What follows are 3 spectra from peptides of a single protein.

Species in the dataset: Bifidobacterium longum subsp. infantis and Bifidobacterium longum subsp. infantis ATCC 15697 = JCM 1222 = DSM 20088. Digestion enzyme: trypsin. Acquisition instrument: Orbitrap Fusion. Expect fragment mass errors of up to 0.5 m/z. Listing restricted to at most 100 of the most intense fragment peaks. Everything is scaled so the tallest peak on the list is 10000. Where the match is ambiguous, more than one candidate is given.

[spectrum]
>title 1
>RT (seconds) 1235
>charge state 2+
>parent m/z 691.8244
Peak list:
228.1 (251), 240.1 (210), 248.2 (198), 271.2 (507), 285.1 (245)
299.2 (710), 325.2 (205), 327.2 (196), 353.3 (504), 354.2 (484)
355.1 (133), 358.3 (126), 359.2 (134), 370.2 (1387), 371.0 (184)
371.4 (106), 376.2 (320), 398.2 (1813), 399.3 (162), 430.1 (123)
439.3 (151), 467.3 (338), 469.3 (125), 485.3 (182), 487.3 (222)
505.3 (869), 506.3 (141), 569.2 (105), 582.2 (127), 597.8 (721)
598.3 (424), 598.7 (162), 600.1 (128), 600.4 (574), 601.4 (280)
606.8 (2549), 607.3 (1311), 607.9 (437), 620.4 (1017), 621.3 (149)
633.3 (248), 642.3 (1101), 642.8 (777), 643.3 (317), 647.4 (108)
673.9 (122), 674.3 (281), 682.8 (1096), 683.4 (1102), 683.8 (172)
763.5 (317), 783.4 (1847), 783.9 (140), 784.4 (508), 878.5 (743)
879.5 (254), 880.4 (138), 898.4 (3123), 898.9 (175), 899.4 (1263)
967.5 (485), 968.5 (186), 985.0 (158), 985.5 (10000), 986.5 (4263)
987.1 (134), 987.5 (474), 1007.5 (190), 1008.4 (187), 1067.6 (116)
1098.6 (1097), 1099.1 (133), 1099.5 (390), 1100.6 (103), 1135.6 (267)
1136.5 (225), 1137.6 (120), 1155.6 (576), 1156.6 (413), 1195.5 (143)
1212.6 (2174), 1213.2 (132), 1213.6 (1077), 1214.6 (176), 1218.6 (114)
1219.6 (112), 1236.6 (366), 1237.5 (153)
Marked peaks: 985.5 -> y(8), 986.5 -> y(8) 13C, 898.4 -> y(7), 606.8 -> y(11)²⁺, 1212.6 -> y(11), 783.4 -> y(6), 398.2 -> b(5), 370.2 -> a(5), 642.3 -> y(12)²⁺, 1098.6 -> y(9), 682.8 -> precursor-H2O²⁺, 620.4 -> y(5), 505.3 -> y(4), 878.5 -> b(9), 1155.6 -> y(10), 600.4 -> b(7), 967.5 -> y(8)-H2O, 1156.6 -> y(10) 13C, 1236.6 -> b(12), 467.3 -> b(6)-H2O, 376.2 -> y(3), 763.5 -> b(8), 601.4 -> b(7) 13C, 1135.6 -> b(11), 879.5 -> b(9) 13C, 228.1 -> b(3), 285.1 -> b(4), 1136.5 -> b(11) 13C, 487.3 -> y(4)-H2O, 399.3 -> b(5) 13C, 1237.5 -> b(12) 13C, 621.3 -> y(5) 13C, 506.3 -> y(4) 13C
Assignment: VAGGLSDYDEQTK
Conf.: very high, 99%
Close rivals: none in contention

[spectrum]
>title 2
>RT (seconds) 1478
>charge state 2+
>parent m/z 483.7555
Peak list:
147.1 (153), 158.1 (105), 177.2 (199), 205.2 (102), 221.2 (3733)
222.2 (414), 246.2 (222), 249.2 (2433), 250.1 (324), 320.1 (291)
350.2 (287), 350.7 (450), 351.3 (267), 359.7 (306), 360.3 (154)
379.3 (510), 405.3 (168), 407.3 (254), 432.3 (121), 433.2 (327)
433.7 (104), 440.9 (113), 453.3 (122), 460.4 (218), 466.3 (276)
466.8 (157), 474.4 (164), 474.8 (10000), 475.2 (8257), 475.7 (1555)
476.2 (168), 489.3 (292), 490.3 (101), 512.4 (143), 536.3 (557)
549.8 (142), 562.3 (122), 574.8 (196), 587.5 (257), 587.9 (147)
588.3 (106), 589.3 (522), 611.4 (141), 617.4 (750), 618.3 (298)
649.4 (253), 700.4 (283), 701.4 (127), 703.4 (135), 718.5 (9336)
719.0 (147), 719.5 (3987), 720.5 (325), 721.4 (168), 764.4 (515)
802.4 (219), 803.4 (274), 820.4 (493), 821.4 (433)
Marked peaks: 474.8 -> precursor-H2O²⁺, 718.5 -> y(6), 221.2 -> a(2), 249.2 -> b(2), 617.4 -> y(5), 820.4 -> b(7), 433.2 -> y(7)²⁺, 359.7 -> y(6)²⁺, 618.3 -> y(5) 13C, 489.3 -> y(4), 350.2 -> b(3), 700.4 -> y(6)-H2O, 803.4 -> b(7)-NH3, 246.2 -> y(2), 802.4 -> b(7)-H2O, 460.4 -> b(4)-H2O, 490.3 -> y(4) 13C
Assignment: TFTQGWVK
Conf.: very high, 99%
Close rivals: none in contention

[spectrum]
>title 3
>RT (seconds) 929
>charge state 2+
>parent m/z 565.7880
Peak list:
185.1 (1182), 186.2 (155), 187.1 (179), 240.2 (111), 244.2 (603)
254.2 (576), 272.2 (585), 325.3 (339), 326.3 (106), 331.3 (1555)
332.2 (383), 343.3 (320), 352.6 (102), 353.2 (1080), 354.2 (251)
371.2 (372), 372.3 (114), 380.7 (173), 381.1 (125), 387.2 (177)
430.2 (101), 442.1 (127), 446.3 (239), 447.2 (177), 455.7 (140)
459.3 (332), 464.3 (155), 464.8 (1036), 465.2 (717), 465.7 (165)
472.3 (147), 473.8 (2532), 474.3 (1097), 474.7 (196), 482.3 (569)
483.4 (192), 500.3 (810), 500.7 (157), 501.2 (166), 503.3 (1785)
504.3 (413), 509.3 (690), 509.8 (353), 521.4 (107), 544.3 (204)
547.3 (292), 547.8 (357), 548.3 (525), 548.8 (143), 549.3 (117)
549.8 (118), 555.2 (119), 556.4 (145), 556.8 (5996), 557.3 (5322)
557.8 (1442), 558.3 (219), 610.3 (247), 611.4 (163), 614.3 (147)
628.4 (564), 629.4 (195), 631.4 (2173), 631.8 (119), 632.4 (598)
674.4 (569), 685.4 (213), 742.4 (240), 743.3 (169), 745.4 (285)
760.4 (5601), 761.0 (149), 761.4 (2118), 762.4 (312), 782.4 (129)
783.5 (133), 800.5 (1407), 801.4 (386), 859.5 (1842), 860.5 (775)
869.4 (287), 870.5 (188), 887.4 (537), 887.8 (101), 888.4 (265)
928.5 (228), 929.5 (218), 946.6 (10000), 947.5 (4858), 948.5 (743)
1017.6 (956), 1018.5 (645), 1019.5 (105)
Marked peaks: 946.6 -> y(9), 556.8 -> precursor-H2O²⁺, 760.4 -> y(7), 947.5 -> y(9) 13C, 473.8 -> y(9)²⁺, 631.4 -> y(6), 859.5 -> y(8), 503.3 -> y(5), 331.3 -> y(3), 800.5 -> b(8), 185.1 -> b(2), 353.2 -> b(4)-H2O, 464.8 -> y(9)-H2O²⁺, 1017.6 -> y(10), 500.3 -> b(5), 860.5 -> y(8) 13C, 509.3 -> y(10)²⁺, 1018.5 -> y(10) 13C, 272.2 -> b(3), 254.2 -> b(3)-H2O, 482.3 -> b(5)-H2O, 628.4 -> b(6), 887.4 -> b(9), 504.3 -> y(5) 13C, 801.4 -> b(8) 13C, 371.2 -> b(4), 343.3 -> a(4), 869.4 -> b(9)-H2O, 354.2 -> b(4)-H2O 13C, 610.3 -> b(6)-H2O, 742.4 -> y(7)-H2O, 446.3 -> y(4), 928.5 -> y(9)-H2O, 685.4 -> b(7), 629.4 -> b(6) 13C, 483.4 -> b(5)-H2O 13C, 372.3 -> b(4) 13C
Assignment: IASVEQGDSPK
Conf.: very high, 99%
Close rivals: none in contention

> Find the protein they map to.
Extracellular solute-binding protein, family 5 (Blon_2419, B7GP78, Bifidobacterium longum).

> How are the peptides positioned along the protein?
IASVEQGDSPK (188-198), TFTQGWVK (228-235), VAGGLSDYDEQTK (514-526).

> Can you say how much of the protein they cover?
Covered residues: 32/577 (6%).